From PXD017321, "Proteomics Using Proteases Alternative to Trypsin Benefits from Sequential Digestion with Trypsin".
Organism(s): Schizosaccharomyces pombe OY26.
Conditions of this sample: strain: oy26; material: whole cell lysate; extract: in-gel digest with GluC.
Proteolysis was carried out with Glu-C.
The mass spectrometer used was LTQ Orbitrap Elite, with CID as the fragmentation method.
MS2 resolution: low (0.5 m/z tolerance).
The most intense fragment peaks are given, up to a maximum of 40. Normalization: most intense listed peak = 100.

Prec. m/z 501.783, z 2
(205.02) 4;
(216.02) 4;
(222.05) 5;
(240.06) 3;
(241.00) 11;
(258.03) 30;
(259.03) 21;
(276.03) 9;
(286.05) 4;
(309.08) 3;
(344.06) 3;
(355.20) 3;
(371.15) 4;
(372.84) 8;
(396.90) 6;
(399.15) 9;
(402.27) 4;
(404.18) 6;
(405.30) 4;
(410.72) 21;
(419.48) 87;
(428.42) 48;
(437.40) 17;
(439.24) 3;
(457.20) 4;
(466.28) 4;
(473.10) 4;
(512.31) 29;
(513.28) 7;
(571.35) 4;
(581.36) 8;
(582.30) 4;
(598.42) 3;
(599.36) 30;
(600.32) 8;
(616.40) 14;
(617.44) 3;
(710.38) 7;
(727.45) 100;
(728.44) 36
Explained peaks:
276.03: y2
404.18: y3
286.05: b2
399.15: b3
512.31: b4
599.36: b5
727.45: b6
428.42: b7(2+)
581.36: b5-18
710.38: b6-17
258.03: a2
371.15: a3
571.35: a5
513.28: b4 iso1
600.32: b5 iso1
728.44: b6 iso1
Best hit: RELLSKQE
ID confidence: near certain
Chemical formula: C42H75N13O15 | Calculated mass: 1001.5506 Da | Explained intensity: 58% | Cleavages seen: 6 of 7 | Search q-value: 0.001 | Precursor neutral mass: 1001.551 Da | Residues the ladder does not order: R1-E2